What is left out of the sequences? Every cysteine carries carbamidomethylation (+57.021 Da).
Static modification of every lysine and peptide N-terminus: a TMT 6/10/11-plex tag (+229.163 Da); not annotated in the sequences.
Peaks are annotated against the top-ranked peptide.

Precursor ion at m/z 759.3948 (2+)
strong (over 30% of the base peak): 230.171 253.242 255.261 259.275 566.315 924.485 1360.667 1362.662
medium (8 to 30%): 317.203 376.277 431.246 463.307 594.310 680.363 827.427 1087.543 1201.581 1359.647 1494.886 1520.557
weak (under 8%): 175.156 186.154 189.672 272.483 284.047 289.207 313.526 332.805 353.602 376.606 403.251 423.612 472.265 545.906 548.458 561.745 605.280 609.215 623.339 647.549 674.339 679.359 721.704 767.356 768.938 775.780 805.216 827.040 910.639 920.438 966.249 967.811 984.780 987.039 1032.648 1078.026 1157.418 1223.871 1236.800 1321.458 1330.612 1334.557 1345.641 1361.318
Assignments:
| m/z | ion |
|---|---|
| 376.28 | y1 |
| 463.31 | y2 |
| 623.34 | y3 |
| 680.36 | y4 |
| 827.43 | y5 |
| 924.49 | y6 |
| 1087.54 | y7 |
| 1201.58 | y8 |
| 317.20 | b1 |
| 431.25 | b2 |
| 594.31 | b3 |
| 674.34 | b4-NH3 |
| 289.21 | a1 |
| 403.25 | a2 |
| 566.32 | a3 |
| 230.17 | tag ion |
Interpretation: SNYPFGCSK
Chance of being right: 99%
Mods: only the fixed ones; Calculated mass: 1516.7750 Da; Matched intensity: 36%; Cleavages seen: 8 of 8; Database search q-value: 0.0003; Species: Mytilus galloprovincialis; Precursor neutral mass: 1516.775 Da; Stretches of unproven order: none

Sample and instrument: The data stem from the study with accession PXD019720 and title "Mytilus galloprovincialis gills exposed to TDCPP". The sample was sourced from Mytilus galloprovincialis. Proteolysis was carried out with trypsin. Instrument | LTQ Orbitrap Elite.